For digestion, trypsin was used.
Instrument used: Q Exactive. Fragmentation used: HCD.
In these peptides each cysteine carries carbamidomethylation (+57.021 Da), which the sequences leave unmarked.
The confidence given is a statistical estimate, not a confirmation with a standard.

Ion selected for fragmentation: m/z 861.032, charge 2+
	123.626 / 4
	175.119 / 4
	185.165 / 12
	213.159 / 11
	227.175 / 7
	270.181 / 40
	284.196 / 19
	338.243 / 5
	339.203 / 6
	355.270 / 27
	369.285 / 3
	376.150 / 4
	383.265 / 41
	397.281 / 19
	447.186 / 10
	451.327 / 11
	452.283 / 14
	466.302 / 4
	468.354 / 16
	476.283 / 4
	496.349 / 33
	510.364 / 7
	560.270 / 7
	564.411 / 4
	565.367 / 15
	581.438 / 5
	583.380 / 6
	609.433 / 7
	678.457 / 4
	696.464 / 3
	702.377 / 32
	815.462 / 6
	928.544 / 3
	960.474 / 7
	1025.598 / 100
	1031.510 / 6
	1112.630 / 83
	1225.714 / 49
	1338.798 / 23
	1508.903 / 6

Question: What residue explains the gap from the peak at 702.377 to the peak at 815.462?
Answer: gap=113.085; residue=leucine or isoleucine (L/I); residue mass=113.084

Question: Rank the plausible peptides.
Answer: IVGLLLSPLLPELSTR (very strong, 99%)

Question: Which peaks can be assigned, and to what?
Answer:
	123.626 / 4 ?
	175.119 / 4 y1+
	185.165 / 12 a2+
	213.159 / 11 b2+
	227.175 / 7 internal-LL
	270.181 / 40 b3+
	284.196 / 19 internal-GLL
	338.243 / 5 ?
	339.203 / 6 ?
	355.270 / 27 a4+
	369.285 / 3 ?
	376.150 / 4 ?
	383.265 / 41 b4+
	397.281 / 19 internal-GLLL
	447.186 / 10 ?
	451.327 / 11 ?
	452.283 / 14 ?
	466.302 / 4 ?
	468.354 / 16 a5+
	476.283 / 4 y4+
	496.349 / 33 b5+
	510.364 / 7 ?
	560.270 / 7 ?
	564.411 / 4 ?
	565.367 / 15 ?
	581.438 / 5 a6+
	583.380 / 6 ?
	609.433 / 7 b6+
	678.457 / 4 b7-H2O+
	696.464 / 3 b7+
	702.377 / 32 y6+
	815.462 / 6 y7+
	928.544 / 3 y8+
	960.474 / 7 ?
	1025.598 / 100 y9+
	1031.510 / 6 ?
	1112.630 / 83 y10+
	1225.714 / 49 y11+
	1338.798 / 23 y12+
	1508.903 / 6 y14+

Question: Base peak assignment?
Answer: m/z: 1025.598 | Ion: y9+ | Description: the last 9 residues (PLLPELSTR), charge 1+

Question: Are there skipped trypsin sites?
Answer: No missed cleavages.

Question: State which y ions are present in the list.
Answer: y1, y4, y6, y7, y8, y9, y10, y11, y12 and y14.